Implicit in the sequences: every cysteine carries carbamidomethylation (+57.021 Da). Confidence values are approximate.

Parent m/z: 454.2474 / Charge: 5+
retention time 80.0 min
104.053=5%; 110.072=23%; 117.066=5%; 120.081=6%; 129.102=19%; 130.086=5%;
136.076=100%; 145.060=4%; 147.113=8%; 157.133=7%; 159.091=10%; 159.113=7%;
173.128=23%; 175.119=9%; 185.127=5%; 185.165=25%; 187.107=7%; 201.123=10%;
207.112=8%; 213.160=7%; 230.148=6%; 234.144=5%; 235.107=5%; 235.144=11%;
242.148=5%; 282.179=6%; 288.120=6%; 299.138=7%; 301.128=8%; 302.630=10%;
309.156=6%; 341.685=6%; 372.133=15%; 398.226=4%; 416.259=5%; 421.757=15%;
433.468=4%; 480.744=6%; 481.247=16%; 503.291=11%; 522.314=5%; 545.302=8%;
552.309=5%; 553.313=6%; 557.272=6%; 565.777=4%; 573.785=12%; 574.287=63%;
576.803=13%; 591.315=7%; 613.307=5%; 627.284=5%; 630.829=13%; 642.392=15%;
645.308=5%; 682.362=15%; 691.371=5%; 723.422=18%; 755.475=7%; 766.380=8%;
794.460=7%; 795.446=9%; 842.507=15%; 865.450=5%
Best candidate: LSVLQMDVTKPEQIKDAHSK [fairly high]
PTMs: none; Calculated monoisotopic mass: 2266.1991 Da; Precursor error: +0.7 ppm; Intensity explained: 20%; Bonds covered: 6 of 19; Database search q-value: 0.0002; Measured neutral mass: 2266.201 Da
Assigned peaks:
* 147.113 = y1 +K
* 234.144 = y2 +S
* 557.272 = y5 +DAH
* 576.803 = y10++
* 691.371 = y12++ +TK
* 201.123 = b2 +LS
* 129.102 = y1-H2O
* 130.086 = y1-NH3
* 682.362 = y12-H2O++
* 282.179 = b3-H2O
* 173.128 = a2
* 104.053 = imm M
* 110.072 = imm H
Probable co-eluting peptide: HSM[Oxidation]PYTDAVLHEIQR (4+), giving y1 175.119, b3 372.133, y3 416.259, y4 545.302, y6 795.446

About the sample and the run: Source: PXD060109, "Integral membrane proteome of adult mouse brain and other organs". Species sampled: Mus musculus. Experimental condition: genotype: wild type; material: intestine; extract: integral membrane fraction (carbonate-extracted); time: adult. The peptides result from digestion with trypsin.